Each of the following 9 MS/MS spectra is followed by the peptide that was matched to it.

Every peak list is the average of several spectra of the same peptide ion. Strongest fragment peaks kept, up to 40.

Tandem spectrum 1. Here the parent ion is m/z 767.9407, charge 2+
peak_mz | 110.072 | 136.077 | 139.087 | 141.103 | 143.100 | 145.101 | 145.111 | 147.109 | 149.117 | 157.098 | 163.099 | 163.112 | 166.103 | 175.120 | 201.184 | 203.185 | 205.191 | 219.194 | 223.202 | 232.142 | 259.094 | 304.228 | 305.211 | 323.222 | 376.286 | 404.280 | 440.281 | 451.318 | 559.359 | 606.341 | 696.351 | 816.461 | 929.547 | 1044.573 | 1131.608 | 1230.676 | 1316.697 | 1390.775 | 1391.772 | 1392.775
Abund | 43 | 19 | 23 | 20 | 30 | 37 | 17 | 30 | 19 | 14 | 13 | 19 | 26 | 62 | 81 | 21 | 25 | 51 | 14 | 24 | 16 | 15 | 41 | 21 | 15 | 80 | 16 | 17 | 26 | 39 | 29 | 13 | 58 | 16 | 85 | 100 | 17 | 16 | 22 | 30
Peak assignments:
ion	m/z
y1	175.12
y2	232.14
cleaved tag	305.21
a1	376.29
b1	404.28
y5	559.36
b3	606.34
y7	816.46
y8	929.55
y9	1044.57
y10	1131.61
Interpretation: (+304.21)-VSDLQETLIGR
Match probability: 0.99
Intensity explained: 36%
Bond coverage: 7 of 10

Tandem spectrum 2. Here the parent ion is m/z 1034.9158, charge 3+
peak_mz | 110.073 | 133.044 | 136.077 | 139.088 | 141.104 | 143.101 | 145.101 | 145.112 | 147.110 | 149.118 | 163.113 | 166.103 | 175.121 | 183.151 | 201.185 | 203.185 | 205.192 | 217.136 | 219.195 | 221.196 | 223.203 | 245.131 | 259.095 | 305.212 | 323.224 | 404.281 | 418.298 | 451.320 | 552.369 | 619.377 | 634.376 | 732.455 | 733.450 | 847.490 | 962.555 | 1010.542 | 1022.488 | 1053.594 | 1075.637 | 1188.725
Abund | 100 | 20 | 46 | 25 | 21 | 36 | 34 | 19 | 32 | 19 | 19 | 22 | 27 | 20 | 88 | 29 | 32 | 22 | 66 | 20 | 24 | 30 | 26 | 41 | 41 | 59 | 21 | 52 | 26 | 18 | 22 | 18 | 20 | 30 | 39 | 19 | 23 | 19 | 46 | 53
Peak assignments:
ion	m/z
imm. H	110.07
imm. C(cam)	133.04
cleaved tag	305.21
b1	404.28
y1	451.32
y2	552.37
b3	619.38
b4	732.46
b13^2+	847.49
b6	962.56
y6	1053.59
b7	1075.64
b8	1188.73
Interpretation: (+304.21)-VTNLTELLPGITHEQVC(+57.02)EVITK(+304.21)
Match probability: 0.90
Intensity explained: 39%
Bond coverage: 10 of 21

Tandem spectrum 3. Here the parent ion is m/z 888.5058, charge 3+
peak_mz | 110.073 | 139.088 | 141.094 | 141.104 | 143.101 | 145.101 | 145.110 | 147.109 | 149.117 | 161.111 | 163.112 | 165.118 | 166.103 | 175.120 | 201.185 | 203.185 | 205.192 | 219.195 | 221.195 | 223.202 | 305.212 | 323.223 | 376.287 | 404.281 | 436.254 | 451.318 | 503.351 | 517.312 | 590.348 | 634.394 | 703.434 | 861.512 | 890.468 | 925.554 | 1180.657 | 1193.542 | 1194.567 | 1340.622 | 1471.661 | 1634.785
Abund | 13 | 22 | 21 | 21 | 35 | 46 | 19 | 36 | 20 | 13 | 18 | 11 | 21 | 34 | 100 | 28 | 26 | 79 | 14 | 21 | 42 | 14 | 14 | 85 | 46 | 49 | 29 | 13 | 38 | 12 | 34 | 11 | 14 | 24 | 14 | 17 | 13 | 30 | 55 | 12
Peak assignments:
ion	m/z
cleaved tag	305.21
a1	376.29
b1	404.28
y1	451.32
b2	503.35
b3	634.39
y5	925.55
Interpretation: (+304.21)-VVMTGPSK(+304.21)DNTPMFVK(+304.21)
Match probability: 0.90
Intensity explained: 22%
Bond coverage: 5 of 15

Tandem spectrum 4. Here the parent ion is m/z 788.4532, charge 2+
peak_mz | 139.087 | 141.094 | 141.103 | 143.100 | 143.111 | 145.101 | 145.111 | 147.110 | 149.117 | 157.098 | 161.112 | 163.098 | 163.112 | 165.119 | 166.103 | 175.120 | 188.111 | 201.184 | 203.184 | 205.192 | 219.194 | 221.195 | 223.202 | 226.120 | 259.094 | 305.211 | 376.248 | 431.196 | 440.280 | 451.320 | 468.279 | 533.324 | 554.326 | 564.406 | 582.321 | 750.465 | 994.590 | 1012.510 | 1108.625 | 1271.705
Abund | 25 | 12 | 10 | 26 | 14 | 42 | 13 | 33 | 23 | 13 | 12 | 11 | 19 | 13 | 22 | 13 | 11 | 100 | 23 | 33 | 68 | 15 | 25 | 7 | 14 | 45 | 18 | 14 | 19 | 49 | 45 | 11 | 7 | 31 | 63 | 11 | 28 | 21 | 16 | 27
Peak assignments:
ion	m/z
cleaved tag	305.21
internal PFAD	431.20
a1	440.28
y1	451.32
b1	468.28
a2	554.33
y2	564.41
b2	582.32
y4	750.47
y6	994.59
b6	1012.51
y7	1108.63
Interpretation: (+304.21)-YNPFADLK(+304.21)
Match probability: 0.99
Intensity explained: 35%
Bond coverage: 5 of 7

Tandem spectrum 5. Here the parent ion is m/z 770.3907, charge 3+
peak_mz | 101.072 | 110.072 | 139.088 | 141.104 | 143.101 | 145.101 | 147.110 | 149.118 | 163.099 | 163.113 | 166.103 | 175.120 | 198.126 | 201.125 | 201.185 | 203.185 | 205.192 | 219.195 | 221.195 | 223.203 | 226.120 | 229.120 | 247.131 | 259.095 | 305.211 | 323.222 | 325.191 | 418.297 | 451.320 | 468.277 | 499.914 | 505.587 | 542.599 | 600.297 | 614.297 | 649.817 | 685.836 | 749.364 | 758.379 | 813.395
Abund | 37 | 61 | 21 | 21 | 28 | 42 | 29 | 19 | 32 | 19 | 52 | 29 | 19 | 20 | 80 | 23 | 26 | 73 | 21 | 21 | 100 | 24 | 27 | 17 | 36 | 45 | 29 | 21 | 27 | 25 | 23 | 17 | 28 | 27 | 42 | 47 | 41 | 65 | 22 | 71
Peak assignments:
ion	m/z
imm. Q	101.07
imm. H	110.07
y2-H2O	229.12
y2	247.13
cleaved tag	305.21
internal PQV	325.19
b1	468.28
b8^2+	614.30
b9^2+	649.82
b11^2+	749.36
b12^2+	813.40
Interpretation: (+304.21)-YAGNEHNHAAQQPQVLDI
Match probability: 0.90
Intensity explained: 33%
Bond coverage: 6 of 17

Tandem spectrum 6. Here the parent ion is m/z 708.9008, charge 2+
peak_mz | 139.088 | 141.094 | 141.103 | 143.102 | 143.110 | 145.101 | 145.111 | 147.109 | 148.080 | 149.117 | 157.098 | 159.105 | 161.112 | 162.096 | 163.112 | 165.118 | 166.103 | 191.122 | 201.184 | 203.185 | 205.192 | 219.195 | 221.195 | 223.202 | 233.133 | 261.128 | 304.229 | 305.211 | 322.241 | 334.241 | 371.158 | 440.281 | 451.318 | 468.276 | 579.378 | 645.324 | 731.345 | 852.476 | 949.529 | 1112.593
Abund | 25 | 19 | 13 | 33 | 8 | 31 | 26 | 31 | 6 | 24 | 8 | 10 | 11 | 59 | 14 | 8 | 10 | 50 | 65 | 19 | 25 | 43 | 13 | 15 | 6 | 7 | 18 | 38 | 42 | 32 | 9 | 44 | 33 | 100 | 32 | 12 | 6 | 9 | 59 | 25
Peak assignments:
ion	m/z
cleaved tag	305.21
internal PGTD	371.16
a1	440.28
y1	451.32
b1	468.28
y3	579.38
y6	852.48
y7	949.53
Interpretation: (+304.21)-YPGTDGAK(+304.21)
Match probability: 0.99
Intensity explained: 31%
Bond coverage: 4 of 7

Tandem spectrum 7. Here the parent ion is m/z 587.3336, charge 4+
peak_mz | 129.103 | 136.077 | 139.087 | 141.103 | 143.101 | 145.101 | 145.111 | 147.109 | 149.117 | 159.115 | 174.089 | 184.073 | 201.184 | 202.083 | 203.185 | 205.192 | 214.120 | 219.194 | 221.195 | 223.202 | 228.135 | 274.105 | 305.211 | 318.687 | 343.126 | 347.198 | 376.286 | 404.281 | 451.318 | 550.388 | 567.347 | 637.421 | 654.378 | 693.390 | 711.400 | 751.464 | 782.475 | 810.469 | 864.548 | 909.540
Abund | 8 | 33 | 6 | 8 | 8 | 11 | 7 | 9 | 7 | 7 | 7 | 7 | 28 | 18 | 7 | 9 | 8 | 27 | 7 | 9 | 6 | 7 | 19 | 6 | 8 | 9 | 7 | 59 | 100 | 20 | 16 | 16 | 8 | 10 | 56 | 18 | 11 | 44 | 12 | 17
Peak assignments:
ion	m/z
imm. Y	136.08
internal NS-CO	174.09
internal NS-H2O	184.07
internal NS	202.08
internal VN	214.12
internal LN	228.14
internal GDT	274.11
cleaved tag	305.21
a1	376.29
b1	404.28
y1	451.32
y2	550.39
b2	567.35
y3	637.42
b3	654.38
b4-H2O	693.39
b4	711.40
y4	751.46
a5	782.48
b5	810.47
y5	864.55
b6	909.54
Interpretation: (+304.21)-VYSGVVNSGDTVLNSVK(+304.21)
Match probability: 0.99
Intensity explained: 73%
Bond coverage: 11 of 16

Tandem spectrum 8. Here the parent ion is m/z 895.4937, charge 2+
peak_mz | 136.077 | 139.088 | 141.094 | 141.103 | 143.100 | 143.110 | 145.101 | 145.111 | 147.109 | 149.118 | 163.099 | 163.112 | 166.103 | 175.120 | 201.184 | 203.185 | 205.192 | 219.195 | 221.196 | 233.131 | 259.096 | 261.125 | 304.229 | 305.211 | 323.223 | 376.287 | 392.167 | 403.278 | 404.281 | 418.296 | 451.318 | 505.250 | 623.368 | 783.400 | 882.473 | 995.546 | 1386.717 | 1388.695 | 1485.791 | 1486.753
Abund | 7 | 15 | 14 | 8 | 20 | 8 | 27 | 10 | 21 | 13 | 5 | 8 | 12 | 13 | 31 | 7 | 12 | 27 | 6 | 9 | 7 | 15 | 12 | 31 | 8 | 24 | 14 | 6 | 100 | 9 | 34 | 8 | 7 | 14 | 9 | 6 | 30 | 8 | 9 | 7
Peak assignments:
ion	m/z
imm. Y	136.08
cleaved tag	305.21
a1	376.29
internal PYM	392.17
b1	404.28
y1	451.32
internal PYML	505.25
y3	623.37
y4	783.40
y5	882.47
y6	995.55
y9	1386.72
Interpretation: (+304.21)-VPYMLVC(+57.02)GDK(+304.21)
Match probability: 0.99
Intensity explained: 45%
Bond coverage: 6 of 9

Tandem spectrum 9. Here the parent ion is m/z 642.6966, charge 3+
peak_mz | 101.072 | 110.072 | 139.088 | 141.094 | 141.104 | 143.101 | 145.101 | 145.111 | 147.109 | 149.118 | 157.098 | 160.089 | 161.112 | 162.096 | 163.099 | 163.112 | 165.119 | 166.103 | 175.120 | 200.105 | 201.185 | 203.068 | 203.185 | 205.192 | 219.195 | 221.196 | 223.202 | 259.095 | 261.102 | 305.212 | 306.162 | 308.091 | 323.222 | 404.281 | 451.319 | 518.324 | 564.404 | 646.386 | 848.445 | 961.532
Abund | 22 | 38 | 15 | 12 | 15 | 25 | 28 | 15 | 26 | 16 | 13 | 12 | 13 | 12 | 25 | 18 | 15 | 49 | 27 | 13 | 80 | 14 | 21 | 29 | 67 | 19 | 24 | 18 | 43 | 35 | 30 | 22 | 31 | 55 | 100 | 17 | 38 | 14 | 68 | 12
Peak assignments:
ion	m/z
imm. Q	101.07
cleaved tag	305.21
b1	404.28
y1	451.32
b2	518.32
y2	564.40
b3	646.39
b5	848.45
b6	961.53
Interpretation: (+304.21)-VNQSDISDAQIK(+304.21)
Match probability: 0.99
Intensity explained: 31%
Bond coverage: 7 of 11

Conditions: Sample source (organism): Escherichia coli. The fragmentation method was HCD.